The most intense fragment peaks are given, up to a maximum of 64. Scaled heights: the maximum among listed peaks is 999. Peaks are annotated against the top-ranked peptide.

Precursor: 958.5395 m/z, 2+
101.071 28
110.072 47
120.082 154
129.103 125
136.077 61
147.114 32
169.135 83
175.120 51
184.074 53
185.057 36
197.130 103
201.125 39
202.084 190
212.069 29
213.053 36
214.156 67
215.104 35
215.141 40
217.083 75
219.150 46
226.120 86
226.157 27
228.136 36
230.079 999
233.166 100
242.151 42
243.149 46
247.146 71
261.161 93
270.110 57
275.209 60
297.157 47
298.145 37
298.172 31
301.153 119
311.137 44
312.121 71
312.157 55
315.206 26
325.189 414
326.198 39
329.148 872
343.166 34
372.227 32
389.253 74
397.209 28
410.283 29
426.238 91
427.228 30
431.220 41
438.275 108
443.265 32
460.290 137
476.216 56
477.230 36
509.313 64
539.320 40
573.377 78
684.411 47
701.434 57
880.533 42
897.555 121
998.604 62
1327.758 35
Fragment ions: y1 +K 147.114, y2 +K 275.209, y3 +N 389.253, y4 +A 460.290, y5 +I 573.377, y6 +Q 701.434, y8 +PV 897.555, y9 +T 998.604, y12 +SEI 1327.758, b2 +ND 230.079, b3 +V 329.148, b4 +F 476.216, y1-H2O 129.103, y3-NH3 372.227, y4-NH3 443.265, y6-NH3 684.411, y8-NH3 880.533, b2-H2O 212.069, b2-NH3 213.053, b3-H2O 311.137, b3-NH3 312.121, a2 202.084, a3 301.153, internal PV-CO 169.135, internal PV 197.130, internal LS 201.125, internal QI-CO 214.156, internal DV 215.104, internal IT 215.141, internal SE 217.083, internal VF-CO 219.150, internal VQ 228.136, internal FL-CO 233.166, internal QI 242.151, internal VF 247.146, internal FL 261.161, internal PVQ 325.189, internal TPVQ 426.238, internal PVQI 438.275, internal PVQIA 509.313, Q immonium 101.071, F immonium 120.082
Putative peptide: NDVFLSEITPVQIANKK
Conf.: high, 99%
Modifications: none
Formula: C86H142N22O27
Monoisotopic mass: 1915.0415 Da
Matched intensity: 84%
Bonds covered: 12 of 16
From protein: Acetyl-CoA C-acetyltransferase (CLF_108133, G7YHN5)
Residues: 119-135
Taxon: Clonorchis sinensis
Order taken from the database: N1-D2, S6-I8, P10-V11

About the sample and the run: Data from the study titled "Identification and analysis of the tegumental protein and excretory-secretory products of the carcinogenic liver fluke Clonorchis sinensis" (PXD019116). Species listed for the study: Rattus norvegicus and Clonorchis sinensis. The sample: time: adult stage. The digesting enzyme was trypsin. The instrument in this experiment was LTQ Orbitrap Elite.